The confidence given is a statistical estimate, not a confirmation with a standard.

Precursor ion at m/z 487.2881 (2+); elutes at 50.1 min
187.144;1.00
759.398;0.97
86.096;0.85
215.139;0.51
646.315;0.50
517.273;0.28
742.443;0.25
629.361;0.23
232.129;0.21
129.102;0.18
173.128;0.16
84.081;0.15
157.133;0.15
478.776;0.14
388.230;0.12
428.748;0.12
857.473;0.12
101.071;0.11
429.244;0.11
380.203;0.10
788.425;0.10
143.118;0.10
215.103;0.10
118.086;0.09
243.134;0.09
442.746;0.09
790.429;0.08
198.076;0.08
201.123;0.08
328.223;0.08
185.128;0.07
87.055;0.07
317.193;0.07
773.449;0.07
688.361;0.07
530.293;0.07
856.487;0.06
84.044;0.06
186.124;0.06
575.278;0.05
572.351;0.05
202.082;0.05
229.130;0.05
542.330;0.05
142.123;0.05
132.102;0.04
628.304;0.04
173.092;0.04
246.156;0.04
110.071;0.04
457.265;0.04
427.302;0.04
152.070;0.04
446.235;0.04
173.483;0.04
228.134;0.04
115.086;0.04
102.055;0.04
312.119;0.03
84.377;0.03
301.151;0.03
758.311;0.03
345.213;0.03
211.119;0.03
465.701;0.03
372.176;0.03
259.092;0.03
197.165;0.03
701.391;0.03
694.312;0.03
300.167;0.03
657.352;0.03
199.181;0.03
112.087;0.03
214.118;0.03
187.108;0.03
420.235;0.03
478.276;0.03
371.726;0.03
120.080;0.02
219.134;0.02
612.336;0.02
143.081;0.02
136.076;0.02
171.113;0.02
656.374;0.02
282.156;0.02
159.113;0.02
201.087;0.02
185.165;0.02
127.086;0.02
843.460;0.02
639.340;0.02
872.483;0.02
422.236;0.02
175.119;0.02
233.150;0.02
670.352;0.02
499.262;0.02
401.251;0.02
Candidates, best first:
1) SLKSNVLNV 0.98
PTMs: none; Precursor mass error: +1.3 ppm; Matched intensity: 30%; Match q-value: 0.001; Protein match: Kinesin-like protein KIF18A (KIF18A, Q8NI77); Stretches of unproven order: S1-L2, K3-N5
Fragment assignments: 86.096 L/I immonium, 742.443 b7+, 629.361 b6+, 232.129 y2+, 173.128 a2+, 84.081 K-NH3 immonium, 478.776 parent-NH3++, 428.748 b8++, 429.244 internal-KSNV, 215.103 y2-NH3+, 118.086 y1+, 201.123 b2+, 87.055 N immonium, 773.449 y7+, 530.293 b5+, 856.487 b8+, 301.151 internal-SNV, 345.213 y3+, 214.118 y2-H2O+, 420.235 b8-NH3++, 371.726 b7++, 612.336 b6-NH3+

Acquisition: Biological source: Homo sapiens. Sample details: run type: fraction series; strain: SK-N-MC expressing HLA-A*02:01; material: cells; health: Ewing sarcoma; treatment: interferon gamma; dose: 100 IU/mL; time: 24 h; extract: HLA class I peptides (bb7.2 immunoprecipitation); fraction: 8. The peptides under study were measured in the absence of a protease digestion step. Instrument used: Orbitrap Fusion. Fragmentation used: HCD.